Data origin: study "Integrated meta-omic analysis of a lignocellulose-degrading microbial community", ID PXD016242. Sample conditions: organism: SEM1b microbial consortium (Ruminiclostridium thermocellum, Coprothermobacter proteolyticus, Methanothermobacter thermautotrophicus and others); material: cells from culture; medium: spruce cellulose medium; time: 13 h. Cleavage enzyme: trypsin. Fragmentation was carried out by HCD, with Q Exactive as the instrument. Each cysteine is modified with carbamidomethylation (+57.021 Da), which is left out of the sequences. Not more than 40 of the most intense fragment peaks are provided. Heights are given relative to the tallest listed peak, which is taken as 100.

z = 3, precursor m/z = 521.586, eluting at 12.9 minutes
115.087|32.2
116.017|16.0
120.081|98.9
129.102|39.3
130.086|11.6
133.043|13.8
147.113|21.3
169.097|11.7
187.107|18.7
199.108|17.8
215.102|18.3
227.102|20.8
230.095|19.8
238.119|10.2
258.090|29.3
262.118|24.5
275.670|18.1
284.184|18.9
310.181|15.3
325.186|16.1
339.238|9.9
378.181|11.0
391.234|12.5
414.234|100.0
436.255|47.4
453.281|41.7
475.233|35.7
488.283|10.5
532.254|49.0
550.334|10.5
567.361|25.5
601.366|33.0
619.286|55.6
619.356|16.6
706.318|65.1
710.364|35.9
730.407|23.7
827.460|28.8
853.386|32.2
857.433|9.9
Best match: KPLNPCFSSGPCAK, 0.99
Modified residues: only the fixed ones
Calculated mass: 1561.7381 Da
Backbone bonds with an ion: 10 of 13
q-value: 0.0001
Protein's organism: Acetivibrio thermocellus
Observed mass: 1561.736 Da
Peak annotations: imm. F 120.081, y_7+ 706.318, y_6+ 619.286, y_5+ 532.254, b_4-NH3+ 436.255, b_4+ 453.281, y_1-H2O+ 129.102, b_6+ 710.364, y_4+ 475.233, y_8+ 853.386, internal PC 258.090, y_1+ 147.113, internal PC-CO 230.095, b_5++ 275.670, internal PLN 325.186, imm. C(cam) 133.043, y_1-NH3+ 130.086, y_3+ 378.181, b_5+ 550.334, y_4++ 238.119, b_3+ 339.238, b_7+ 857.433